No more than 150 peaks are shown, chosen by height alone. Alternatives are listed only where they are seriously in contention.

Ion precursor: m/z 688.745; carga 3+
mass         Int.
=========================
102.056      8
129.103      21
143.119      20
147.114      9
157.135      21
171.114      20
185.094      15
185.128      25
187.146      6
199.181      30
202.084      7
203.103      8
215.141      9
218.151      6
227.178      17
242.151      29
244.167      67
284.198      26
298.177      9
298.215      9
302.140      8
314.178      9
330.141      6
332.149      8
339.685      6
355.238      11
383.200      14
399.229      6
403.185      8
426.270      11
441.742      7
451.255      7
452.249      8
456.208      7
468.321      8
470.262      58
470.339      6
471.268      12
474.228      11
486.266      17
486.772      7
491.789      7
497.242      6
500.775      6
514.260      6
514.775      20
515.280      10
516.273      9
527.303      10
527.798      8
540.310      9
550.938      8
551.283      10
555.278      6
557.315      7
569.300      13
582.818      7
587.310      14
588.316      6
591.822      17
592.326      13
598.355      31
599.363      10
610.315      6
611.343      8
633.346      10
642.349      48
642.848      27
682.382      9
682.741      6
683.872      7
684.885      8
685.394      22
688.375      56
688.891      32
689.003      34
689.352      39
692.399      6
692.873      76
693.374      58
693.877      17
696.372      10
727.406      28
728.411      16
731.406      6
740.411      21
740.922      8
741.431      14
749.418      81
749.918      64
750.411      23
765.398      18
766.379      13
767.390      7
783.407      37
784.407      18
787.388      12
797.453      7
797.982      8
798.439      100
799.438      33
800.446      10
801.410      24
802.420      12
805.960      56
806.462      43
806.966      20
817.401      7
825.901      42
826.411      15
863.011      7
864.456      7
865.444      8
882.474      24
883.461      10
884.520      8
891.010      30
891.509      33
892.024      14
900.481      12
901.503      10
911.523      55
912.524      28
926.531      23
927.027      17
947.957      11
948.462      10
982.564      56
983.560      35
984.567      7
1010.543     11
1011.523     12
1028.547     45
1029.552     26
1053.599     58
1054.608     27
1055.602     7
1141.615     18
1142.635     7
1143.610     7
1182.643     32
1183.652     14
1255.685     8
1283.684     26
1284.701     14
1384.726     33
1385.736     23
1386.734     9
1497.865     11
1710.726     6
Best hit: TPLSAIIGLSNLAKPLAADAK - fairly high, 90%
Mods: none | Matched intensity: 8% | From protein: histidine kinase (C3Y92_04485, A0A4P6HHP8) | Neutral mass: 2063.213 Da
Peak assignments: 147.114 = y1 | 218.151 = y2 | 685.394 = y7 | 884.520 = y9 | 684.885 = y14²⁺ | 741.431 = y15²⁺ | 797.982 = y16²⁺ | 399.229 = b4 | 470.262 = b5 | 129.103 = y1-H2O | 452.249 = b5-H2O | 171.114 = a2 | 284.198 = a3 | 682.741 = parent-H2O³⁺ | 471.268 = b5 M+1
Another precursor seems to contribute: IALQNSSSVAGLLLTTEAAIAEKPEPK, 4+, precursor 688.64. Ions: 185.128 = b2 | 244.167 = y2 | 298.215 = b3 | 426.270 = b4 | 598.355 = y5 | 798.439 = y7 | 801.410 = b8 | 900.481 = b9 | 911.523 = y8 | 982.564 = y9 | 1053.599 = y10 | 1182.643 = y11 | 1283.684 = y12 | 1384.726 = y13

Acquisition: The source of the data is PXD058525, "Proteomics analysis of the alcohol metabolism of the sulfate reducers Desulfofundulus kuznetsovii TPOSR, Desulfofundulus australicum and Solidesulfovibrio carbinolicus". The sample: material: cells; genotype: wild type; treatment: electron donor: methanol; dose: 20 mM; medium: sulfate basal medium with cobalt and vitamin B12; time: mid-exponential phase. Proteolysis: trypsin. Instrument: Orbitrap Exploris 480, HCD.